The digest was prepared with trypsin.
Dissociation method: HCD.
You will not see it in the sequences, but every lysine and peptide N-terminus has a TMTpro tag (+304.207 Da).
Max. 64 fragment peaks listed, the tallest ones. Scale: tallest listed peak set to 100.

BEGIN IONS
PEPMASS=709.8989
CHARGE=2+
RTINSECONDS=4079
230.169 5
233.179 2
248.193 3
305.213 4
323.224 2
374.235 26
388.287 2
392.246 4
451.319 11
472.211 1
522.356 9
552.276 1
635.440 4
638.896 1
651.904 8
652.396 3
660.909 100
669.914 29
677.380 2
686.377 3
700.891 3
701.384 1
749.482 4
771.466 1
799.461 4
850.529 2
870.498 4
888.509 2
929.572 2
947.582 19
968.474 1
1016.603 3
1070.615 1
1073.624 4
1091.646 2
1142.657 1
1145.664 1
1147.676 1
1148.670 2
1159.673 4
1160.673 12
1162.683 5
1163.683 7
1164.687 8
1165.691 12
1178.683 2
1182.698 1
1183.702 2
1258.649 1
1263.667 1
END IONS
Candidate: S(ph)PTNLAK
Probability: 0.99
Mods: phosphorylation on S1
Theoretical neutral mass: 1417.7827 Da
Bond coverage: 6 of 6
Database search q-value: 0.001
Precursor neutral mass: 1417.783 Da
Order taken from the database: none
Fragment ions: {"451.319": "y1", "522.356": "y2", "635.440": "y3", "749.482": "y4", "850.529": "y5", "947.582": "y6", "472.211": "b1", "968.474": "b6", "929.572": "y6-H2O", "686.377": "b4-H3PO4", "799.461": "b5-H3PO4", "870.498": "b6-H3PO4", "660.909": "parent-H3PO4^2+", "700.891": "parent-H2O^2+", "701.384": "parent-NH3^2+", "305.213": "intact tag"}